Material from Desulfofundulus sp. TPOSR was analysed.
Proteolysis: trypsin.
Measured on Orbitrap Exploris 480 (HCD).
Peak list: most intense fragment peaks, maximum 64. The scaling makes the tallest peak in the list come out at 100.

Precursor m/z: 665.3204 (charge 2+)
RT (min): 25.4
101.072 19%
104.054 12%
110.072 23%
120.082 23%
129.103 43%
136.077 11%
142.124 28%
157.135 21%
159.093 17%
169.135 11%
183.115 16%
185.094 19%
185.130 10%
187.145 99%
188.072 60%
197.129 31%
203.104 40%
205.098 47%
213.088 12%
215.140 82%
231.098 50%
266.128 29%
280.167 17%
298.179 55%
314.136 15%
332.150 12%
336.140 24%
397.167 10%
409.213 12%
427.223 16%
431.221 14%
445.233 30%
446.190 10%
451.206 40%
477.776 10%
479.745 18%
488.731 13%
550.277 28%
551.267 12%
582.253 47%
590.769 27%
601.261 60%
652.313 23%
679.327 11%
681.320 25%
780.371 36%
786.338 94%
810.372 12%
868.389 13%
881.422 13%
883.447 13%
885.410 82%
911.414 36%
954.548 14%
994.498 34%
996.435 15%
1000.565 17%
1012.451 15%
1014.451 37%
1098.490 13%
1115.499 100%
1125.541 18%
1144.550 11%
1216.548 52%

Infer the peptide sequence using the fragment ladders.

From precursor m/z 665.3204 and charge 2+, the neutral mass comes to 1328.626 Da.

y series, reading in from the C-terminus, initial value water plus a proton (19.018):
y1 205.098: +186.080 = W
y2 336.140: +131.042 = M
y4 601.261: +265.121 = maybe H + Q; order not shown
y6 786.338: +185.077 = maybe A + N, or G + Q; order not shown
y7 885.410: +99.072 = V
y8 1014.451: +129.041 = E
y9 1115.499: +101.048 = T
y10 1216.548: +101.049 = T
Subtract the last y ion from the whole peptide (MH+): 113.09 = L/I

b ions, from the N-terminus, starting at a proton (1.007):
b2 215.140: +214.133 = maybe L/I + T; order not shown
b4 445.233: +230.093 = maybe E + T, or M + V; order not shown
b? 994.498: +549.265 = an open gap
b? 1125.541: +131.043 = M
Delta mass, final b ion to full peptide (MH+ minus water): 186.08 = W

Sequence with mass gaps: LTTEV[gap 185.077][gap 265.121]MW. Read L as L or I.

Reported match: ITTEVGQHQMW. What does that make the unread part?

185.077: GQ, 185.080 by calculation
265.121: HQ, 265.117 by calculation
Total: 1328.618 Da calculated, 1328.626 Da from the precursor.

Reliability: confident
Fragment annotation: 205.10 is y1, 336.14 is y2, 601.26 is y4, 786.34 is y6, 885.41 is y7, 1014.45 is y8, 1115.50 is y9, 1216.55 is y10, 215.14 is b2, 445.23 is b4, 994.50 is b9, 1125.54 is b10, 446.19 is y3-18, 868.39 is y7-17, 996.44 is y8-18, 197.13 is b2-18, 298.18 is b3-18, 427.22 is b4-18, 187.15 is a2, 185.09 is TT-18 internal, 203.10 is TT internal, 213.09 is TE-18 internal, 231.10 is TE internal, 266.13 is QH internal, 314.14 is TTE-18 internal, 332.15 is TTE internal, 397.17 is HQM internal, 451.21 is GQHQ internal, 101.07 is imm Q, 104.05 is imm M, 110.07 is imm H, 159.09 is imm W